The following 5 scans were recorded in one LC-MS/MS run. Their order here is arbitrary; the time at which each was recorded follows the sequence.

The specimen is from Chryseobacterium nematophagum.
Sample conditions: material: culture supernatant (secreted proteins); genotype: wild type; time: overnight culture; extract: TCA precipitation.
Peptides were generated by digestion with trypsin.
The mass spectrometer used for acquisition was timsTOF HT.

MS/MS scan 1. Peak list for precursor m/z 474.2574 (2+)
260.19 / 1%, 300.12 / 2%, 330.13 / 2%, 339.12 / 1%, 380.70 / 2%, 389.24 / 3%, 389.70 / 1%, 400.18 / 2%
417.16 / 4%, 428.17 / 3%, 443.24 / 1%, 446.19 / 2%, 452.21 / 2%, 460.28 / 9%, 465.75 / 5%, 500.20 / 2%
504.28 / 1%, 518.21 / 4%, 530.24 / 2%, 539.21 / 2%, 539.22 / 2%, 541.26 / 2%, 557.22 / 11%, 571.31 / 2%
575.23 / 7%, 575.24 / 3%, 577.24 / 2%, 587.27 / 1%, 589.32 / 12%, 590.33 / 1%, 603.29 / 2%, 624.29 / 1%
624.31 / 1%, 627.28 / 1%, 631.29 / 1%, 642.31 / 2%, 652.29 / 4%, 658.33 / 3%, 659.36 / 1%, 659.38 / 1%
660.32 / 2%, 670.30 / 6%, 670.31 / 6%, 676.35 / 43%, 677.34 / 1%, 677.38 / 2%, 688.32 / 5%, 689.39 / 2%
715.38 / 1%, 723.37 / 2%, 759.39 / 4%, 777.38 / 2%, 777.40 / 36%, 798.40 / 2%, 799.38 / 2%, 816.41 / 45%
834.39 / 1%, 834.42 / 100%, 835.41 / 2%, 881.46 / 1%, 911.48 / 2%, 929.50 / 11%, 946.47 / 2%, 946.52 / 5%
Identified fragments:
ion	m/z
y8	834.42
y8-H2O	816.41
y6	676.35
y7	777.40
y5	589.32
y4	460.28
b7-H2O	670.30
parent-NH3^2	465.75
b7	688.32
int SEAE	417.16
y7-H2O	759.39
y3	389.24
y5-H2O	571.31
a7	660.32
int EAE	330.13
b6-H2O	541.26
y2	260.19
Sequence: LGTSEAEIK
Conf.: near certain, 99%
Close rivals: -
Elution time: 23.1 minutes

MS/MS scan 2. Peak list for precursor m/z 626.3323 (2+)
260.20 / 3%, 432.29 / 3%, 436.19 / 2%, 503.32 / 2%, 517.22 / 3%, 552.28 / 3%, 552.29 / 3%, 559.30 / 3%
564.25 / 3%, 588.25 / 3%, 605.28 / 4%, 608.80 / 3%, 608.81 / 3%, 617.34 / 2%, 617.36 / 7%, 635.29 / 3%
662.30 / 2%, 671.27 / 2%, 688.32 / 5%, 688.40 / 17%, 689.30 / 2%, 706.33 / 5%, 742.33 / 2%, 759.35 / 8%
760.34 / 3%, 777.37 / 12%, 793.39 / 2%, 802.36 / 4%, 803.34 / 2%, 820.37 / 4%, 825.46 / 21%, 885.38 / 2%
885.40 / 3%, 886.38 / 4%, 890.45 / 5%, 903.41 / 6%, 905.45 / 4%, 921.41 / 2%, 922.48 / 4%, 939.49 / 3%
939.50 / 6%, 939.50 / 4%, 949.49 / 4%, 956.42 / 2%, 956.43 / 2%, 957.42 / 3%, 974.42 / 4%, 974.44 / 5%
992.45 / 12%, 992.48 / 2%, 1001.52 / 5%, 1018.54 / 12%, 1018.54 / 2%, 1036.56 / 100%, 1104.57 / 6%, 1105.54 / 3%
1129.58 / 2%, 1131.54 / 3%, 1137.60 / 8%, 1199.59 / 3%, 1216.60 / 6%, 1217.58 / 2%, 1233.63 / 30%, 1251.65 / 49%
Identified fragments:
ion	m/z
y10	1036.56
parent	1251.65
y8	825.46
y7	688.40
b10	992.45
y11	1137.60
y6	617.36
y9	939.50
b9-H2O	903.41
b10-H2O	974.44
int PNHANA	605.28
b8-H2O	802.36
b8	820.37
y9-NH3	922.48
y2	260.20
b11	1105.54
b5	564.25
b6	635.29
y4	432.29
b8-NH3	803.34
y10-H2O	1018.54
b9	921.41
y5	503.32
Sequence: NTPNHANATAIK
Conf.: near certain, 99%
Close rivals: -
Elution time: 22.6 minutes

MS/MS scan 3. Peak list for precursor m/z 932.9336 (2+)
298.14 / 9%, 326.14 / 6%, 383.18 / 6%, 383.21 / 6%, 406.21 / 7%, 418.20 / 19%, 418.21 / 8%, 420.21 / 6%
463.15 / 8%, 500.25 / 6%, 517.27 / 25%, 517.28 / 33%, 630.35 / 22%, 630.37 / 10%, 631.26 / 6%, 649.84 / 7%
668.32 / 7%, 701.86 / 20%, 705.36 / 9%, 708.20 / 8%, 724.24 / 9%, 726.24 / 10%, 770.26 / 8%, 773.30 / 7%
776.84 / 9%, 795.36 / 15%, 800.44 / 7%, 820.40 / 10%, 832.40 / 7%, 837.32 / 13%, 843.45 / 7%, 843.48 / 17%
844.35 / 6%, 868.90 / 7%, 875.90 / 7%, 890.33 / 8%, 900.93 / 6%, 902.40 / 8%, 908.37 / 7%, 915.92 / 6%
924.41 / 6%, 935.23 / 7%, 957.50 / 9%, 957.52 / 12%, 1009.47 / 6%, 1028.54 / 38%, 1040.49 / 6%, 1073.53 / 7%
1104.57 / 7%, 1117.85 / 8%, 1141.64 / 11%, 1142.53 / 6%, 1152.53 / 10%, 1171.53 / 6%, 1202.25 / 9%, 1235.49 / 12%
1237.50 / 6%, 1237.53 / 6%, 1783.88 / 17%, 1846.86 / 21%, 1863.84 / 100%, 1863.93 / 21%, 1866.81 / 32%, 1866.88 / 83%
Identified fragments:
ion	m/z
y9	1028.54
y4	517.27
y5	630.35
y12^2	701.86
y3	418.20
y7	843.48
b7	837.32
b11	1235.49
y8	957.52
y10	1141.64
b6	724.24
b4	463.15
b8-H2O	890.33
b8-CH4SO	844.35
parent-CH4SO^2	900.93
y4-NH3	500.25
parent-NH3^2	924.41
Sequence: SDMQ(+0.98)NM(+15.99)IANNVIVENR
Conf.: very likely, 95%
Close rivals: -
Elution time: 37.7 minutes

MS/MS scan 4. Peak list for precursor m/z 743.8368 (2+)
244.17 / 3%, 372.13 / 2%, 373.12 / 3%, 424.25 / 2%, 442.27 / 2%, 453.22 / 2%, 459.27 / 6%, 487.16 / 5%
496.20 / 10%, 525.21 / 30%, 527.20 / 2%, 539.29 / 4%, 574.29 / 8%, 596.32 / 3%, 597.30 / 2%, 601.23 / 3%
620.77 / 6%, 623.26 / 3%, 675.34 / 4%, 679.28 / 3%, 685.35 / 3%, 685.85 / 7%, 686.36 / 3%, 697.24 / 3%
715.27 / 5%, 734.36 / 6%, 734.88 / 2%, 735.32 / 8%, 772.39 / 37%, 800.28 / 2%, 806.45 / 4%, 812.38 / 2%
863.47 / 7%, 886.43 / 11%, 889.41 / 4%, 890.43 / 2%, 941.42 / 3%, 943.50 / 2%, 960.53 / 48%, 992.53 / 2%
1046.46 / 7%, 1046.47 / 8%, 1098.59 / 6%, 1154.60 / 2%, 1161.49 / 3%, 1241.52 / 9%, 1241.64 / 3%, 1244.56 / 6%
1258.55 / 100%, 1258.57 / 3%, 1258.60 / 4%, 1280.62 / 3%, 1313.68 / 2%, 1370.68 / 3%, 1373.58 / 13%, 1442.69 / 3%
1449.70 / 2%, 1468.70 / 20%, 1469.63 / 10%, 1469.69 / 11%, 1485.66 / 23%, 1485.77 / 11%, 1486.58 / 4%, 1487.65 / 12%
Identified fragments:
ion	m/z
y11	1258.55
y7	772.39
y12	1373.58
y8	886.43
y11-NH3	1241.52
parent-NH3^2	735.32
y9	1046.47
y5	574.29
y4	459.27
b6	715.27
int PN(+0.98)C(+57.02)N	487.16
y6	675.34
b5	601.23
y10	1161.49
int C(+57.02)NP	372.13
Sequence: IDPN(+0.98)C(+57.02)NPTN(+0.98)GINR
Conf.: near certain, 98%
Close rivals: -
Elution time: 25.1 minutes

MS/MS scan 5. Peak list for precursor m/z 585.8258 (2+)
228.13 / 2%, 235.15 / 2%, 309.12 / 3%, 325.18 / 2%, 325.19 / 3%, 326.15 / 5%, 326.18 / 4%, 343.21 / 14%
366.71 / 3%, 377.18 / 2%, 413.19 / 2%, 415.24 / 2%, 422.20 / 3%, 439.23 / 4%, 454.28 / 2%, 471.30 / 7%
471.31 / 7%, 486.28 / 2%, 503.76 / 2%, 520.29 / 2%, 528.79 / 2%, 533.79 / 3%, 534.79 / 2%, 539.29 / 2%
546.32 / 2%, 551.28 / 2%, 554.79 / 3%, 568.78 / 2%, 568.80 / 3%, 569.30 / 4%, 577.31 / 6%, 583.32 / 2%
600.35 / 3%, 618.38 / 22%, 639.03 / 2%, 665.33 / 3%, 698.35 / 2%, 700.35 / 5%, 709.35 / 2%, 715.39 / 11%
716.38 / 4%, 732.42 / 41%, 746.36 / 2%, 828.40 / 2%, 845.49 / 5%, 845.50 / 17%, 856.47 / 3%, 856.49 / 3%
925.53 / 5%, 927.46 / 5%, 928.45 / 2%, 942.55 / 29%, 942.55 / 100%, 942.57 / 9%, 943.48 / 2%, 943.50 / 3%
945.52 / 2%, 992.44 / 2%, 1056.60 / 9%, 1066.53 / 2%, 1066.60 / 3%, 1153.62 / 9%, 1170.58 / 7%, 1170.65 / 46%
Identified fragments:
ion	m/z
y8	942.55
parent	1170.65
y6	732.42
y5	618.38
y7	845.50
y3	343.21
y6-NH3	715.39
y9	1056.60
y4	471.30
parent-NH3^2	577.31
y8-NH3	925.53
b6	700.35
b3	326.15
b4	439.23
y3-NH3	326.18
int PLNFK	600.35
int NPL	325.19
b3-NH3	309.12
y6^2	366.71
b4-NH3	422.20
y9-NH3^2	520.29
y4-NH3	454.28
Sequence: NNPLNFKPAR
Conf.: near certain, 99%
Close rivals: -
Elution time: 29.0 minutes